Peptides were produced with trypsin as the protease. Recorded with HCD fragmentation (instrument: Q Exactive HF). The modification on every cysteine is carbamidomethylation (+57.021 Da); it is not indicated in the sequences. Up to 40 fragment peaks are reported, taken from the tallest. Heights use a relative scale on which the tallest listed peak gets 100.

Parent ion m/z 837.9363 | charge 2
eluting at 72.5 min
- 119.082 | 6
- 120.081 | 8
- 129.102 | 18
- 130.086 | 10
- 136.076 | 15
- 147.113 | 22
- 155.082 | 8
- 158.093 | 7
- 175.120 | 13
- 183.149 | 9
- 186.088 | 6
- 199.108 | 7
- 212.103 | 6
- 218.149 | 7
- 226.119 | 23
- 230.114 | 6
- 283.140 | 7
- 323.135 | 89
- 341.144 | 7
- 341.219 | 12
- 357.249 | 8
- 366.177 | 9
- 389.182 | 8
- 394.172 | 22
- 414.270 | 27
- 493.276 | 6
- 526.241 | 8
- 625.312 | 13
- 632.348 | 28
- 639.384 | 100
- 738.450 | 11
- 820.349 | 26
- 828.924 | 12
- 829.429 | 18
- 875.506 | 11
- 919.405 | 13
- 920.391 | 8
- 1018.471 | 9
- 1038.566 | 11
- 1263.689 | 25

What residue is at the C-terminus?
Lysine, K.

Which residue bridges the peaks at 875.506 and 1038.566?
The difference is 163.060, which corresponds to tyrosine (Y), residue mass 163.063.

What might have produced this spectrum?
1) EPNAPQYHVPQGPIK, 0.99

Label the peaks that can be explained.
129.10 [y1-H2O] | 130.09 [y1-NH3] | 136.08 [Y immonium] | 147.11 [y1] | 155.08 [internal GP] | 158.09 [internal NA-CO] | 186.09 [internal NA] | 199.11 [a2] | 212.10 [internal PN] | 226.12 [internal PQ] | 283.14 [internal PNA] | 323.14 [b3-H2O] | 341.14 [b3] | 357.25 [y3] | 389.18 [internal PQY] | 394.17 [b4-H2O] | 414.27 [y4] | 493.28 [internal PQGPI] | 526.24 [internal PQYH] | 625.31 [internal PQYHV] | 632.35 [y11++] | 639.38 [y6] | 738.45 [y7] | 828.92 [precursor-H2O++] | 829.43 [precursor-NH3++] | 875.51 [y8] | 919.41 [b8-H2O] | 920.39 [b8-NH3] | 1018.47 [b9-H2O] | 1038.57 [y9] | 1263.69 [y11]

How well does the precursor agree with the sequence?
By calculation the m/z is 837.9336, which means an error of +3.3 ppm.

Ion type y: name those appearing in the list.
y1, y3, y4, y6, y7, y8, y9 and y11.

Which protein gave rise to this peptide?
Putative actin-binding protein UNC-115 (unc-115, O77133, Caenorhabditis elegans), residues 297 to 311.

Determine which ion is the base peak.
The signal at m/z 639.384 is annotated y6: the last 6 residues (PQGPIK), charge 1+.